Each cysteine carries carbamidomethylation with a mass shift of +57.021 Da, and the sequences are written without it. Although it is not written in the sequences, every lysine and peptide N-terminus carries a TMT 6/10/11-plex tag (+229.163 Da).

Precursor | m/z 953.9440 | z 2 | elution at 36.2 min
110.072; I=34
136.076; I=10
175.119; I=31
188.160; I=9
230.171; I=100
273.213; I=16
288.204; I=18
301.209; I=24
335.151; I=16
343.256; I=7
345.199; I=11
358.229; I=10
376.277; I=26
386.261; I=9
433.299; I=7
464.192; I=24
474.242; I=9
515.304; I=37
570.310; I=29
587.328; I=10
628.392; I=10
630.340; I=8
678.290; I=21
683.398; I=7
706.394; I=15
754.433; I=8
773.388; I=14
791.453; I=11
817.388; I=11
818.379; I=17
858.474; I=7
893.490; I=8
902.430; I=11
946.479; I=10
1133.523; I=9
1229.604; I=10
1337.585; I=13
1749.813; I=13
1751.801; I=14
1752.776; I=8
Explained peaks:
| m/z | ion |
|---|---|
| 175.119 | y1 |
| 335.151 | y2 |
| 464.192 | y3 |
| 678.290 | y5 |
| 1337.585 | y11 |
| 301.209 | b1 |
| 358.229 | b2 |
| 570.310 | b4 |
| 683.398 | b5 |
| 754.433 | b6 |
| 1229.604 | b10 |
| 273.213 | a1 |
| 230.171 | intact tag |
Top candidate: AGPDLASCLDVDECR (0.99)
PTMs: only the fixed ones | Elemental formula: C74[13C]4H128N21[15N]O29S2 | Calculated mass: 1905.8764 Da | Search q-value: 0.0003 | Protein match: Latent-transforming growth factor beta-binding protein 4 (LTBP4, Q8N2S1) | Protein's organism: Homo sapiens | Precursor neutral mass: 1905.873 Da

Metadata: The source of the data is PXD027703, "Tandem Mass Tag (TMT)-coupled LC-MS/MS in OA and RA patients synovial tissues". Species sampled: Homo sapiens. The digest was prepared with trypsin. How were the spectra acquired? On Q Exactive, using HCD.